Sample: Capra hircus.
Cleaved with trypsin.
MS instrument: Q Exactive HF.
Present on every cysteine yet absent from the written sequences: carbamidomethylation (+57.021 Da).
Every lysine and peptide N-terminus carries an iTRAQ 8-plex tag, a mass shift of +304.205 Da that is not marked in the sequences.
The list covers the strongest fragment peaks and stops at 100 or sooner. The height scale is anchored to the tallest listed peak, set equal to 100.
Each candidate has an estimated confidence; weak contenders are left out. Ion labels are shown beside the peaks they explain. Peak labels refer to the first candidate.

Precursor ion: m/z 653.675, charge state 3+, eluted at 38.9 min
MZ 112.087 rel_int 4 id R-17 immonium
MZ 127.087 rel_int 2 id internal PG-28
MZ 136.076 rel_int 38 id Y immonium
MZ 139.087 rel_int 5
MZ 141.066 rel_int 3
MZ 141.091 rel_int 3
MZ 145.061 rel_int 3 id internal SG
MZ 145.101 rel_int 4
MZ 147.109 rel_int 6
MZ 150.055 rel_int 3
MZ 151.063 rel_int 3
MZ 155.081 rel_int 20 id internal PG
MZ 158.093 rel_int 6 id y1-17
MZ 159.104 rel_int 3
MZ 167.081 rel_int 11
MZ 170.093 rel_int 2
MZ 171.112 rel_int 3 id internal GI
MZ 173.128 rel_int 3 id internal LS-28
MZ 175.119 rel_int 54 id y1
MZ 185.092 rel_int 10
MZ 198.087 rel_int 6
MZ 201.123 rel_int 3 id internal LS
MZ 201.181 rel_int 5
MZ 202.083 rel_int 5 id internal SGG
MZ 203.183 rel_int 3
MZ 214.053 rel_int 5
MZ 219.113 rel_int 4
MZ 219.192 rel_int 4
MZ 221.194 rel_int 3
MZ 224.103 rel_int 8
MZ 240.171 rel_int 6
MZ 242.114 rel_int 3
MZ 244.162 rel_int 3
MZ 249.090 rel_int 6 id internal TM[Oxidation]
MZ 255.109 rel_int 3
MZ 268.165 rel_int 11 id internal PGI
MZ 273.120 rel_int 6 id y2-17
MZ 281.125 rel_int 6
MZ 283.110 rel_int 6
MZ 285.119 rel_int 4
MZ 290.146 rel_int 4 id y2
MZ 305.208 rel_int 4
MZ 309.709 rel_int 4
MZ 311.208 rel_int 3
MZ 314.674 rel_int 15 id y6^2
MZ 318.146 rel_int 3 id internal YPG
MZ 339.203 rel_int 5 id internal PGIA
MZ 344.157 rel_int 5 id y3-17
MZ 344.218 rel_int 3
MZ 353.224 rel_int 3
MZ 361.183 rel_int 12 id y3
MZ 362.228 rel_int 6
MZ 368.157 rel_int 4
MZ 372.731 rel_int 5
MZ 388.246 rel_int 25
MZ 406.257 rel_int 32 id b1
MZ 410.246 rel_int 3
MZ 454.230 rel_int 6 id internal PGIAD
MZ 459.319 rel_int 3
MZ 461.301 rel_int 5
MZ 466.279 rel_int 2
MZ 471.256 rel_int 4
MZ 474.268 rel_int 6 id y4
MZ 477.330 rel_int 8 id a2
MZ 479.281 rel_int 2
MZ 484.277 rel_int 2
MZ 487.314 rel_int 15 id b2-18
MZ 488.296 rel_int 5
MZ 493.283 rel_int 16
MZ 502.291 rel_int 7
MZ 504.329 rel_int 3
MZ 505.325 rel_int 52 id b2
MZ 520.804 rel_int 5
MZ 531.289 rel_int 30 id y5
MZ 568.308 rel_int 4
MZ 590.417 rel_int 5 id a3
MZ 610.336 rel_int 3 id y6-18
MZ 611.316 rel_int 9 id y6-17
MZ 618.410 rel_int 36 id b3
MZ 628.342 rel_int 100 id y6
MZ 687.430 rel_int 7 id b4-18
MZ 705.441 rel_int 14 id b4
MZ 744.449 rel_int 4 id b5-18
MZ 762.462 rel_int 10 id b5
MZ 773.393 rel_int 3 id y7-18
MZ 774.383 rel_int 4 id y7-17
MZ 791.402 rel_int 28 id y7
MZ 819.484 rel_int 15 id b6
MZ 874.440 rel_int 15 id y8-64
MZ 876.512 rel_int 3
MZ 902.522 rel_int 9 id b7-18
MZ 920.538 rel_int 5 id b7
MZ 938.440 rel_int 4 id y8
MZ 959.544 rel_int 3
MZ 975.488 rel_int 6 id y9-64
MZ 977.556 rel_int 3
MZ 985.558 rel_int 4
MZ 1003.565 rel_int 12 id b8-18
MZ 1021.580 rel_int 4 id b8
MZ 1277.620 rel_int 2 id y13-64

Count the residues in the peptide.
Residues: 16.

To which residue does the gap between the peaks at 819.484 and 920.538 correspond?
The difference is 101.054, which corresponds to threonine (T), residue mass 101.048.

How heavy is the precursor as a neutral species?
Mass (neutral) 1958.003 Da, computed as (m/z − 1.00728) × 3.

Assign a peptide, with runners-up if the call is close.
TVLSGGTTM[Oxidation]YPGIADR, 99%

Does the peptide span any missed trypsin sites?
Zero missed sites.

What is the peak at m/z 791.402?
The peak at m/z 791.402 is the ion y7, which here means the last 7 residues (YPGIADR), charge 1+.